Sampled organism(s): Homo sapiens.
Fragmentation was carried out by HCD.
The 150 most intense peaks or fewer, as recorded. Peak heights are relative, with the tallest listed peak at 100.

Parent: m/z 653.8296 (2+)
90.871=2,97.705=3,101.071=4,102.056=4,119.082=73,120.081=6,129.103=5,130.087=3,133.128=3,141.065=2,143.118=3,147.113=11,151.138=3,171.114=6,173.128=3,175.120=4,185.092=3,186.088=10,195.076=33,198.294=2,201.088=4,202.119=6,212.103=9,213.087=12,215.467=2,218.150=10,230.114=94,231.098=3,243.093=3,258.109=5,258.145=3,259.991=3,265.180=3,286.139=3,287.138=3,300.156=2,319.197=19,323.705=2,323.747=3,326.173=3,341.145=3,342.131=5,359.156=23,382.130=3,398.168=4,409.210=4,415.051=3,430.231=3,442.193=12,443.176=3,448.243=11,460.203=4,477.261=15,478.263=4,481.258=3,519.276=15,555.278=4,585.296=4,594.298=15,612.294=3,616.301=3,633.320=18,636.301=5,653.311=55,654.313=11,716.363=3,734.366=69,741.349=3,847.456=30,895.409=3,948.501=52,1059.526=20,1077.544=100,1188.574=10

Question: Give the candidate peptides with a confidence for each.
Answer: TQETITNAETAK, very strong

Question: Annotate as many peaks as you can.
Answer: 147.11 is y1+, 218.15 is y2+, 319.20 is y3+, 448.24 is y4+, 519.28 is y5+, 633.32 is y6+, 734.37 is y7+, 847.46 is y8+, 948.50 is y9+, 1077.54 is y10+, 230.11 is b2+, 359.16 is b3+, 460.20 is b4+, 129.10 is y1-H2O+, 130.09 is y1-NH3+, 430.23 is y4-H2O+, 616.30 is y6-NH3+, 716.36 is y7-H2O+, 1059.53 is y10-H2O+, 1188.57 is y11-NH3+, 594.30 is y11-H2O++, 212.10 is b2-H2O+, 213.09 is b2-NH3+, 341.15 is b3-H2O+, 342.13 is b3-NH3+, 442.19 is b4-H2O+, 443.18 is b4-NH3+, 555.28 is b5-H2O+, 202.12 is a2+, 186.09 is int(NA), 201.09 is int(AE), 231.10 is int(ET), 258.11 is int(QE), 101.07 is imm(Q), 102.06 is imm(E)

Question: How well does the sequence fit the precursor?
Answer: The theoretical value, m/z 653.8279, yields a relative error of +2.6 ppm.

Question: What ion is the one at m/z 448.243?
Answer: m/z 448.243 = y4+; the last 4 residues (ETAK), charge 1+.

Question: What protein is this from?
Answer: Glucose-6-phosphate isomerase (GPI, P06744), residues 215 to 226.

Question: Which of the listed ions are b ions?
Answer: b2, b3 and b4.